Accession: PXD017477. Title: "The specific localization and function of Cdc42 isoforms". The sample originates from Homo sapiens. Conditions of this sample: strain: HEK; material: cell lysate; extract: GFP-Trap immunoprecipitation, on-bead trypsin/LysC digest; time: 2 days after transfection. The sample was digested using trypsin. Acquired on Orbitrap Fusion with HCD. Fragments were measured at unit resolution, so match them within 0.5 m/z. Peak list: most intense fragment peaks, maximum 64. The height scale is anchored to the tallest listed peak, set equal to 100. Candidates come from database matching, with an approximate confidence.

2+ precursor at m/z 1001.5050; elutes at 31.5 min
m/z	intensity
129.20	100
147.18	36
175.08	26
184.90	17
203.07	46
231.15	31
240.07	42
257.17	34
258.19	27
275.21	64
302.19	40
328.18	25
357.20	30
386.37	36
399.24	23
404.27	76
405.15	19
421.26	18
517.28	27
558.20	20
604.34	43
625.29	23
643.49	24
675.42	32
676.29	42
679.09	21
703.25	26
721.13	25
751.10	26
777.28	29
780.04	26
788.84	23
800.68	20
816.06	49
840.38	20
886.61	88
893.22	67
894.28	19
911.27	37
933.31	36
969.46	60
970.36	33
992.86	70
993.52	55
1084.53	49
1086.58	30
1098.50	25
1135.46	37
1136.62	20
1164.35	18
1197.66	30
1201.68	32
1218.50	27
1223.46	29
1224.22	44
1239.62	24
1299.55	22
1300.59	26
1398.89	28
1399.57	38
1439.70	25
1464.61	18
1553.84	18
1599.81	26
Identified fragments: 129.20 is y1-H2O, 147.18 is y1, 203.07 is a2, 231.15 is b2, 257.17 is y2-H2O, 275.21 is y2, 302.19 is b3, 404.27 is y3, 405.15 is y3 13C, 421.26 is a4, 604.34 is y5, 777.28 is a7 or y13(2+), 886.61 is y15(2+), 969.46 is y8, 970.36 is y8 13C, 992.86 is prec-H2O(2+), 1084.53 is y9, 1197.66 is y10, 1299.55 is b11, 1439.70 is y12, 1553.84 is y13
First choice: MVAFNNQIDHEVTVEKK (0.99)
Modified residues: none | Elemental formula: C87H140N24O28S | Calculated monoisotopic mass: 2000.9990 Da | Precursor mass error: -1.8 ppm | Matched intensity: 42% | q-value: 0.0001 | Residues the ladder does not order: M1-V2, N6-Q7, H10-E11, T13-V14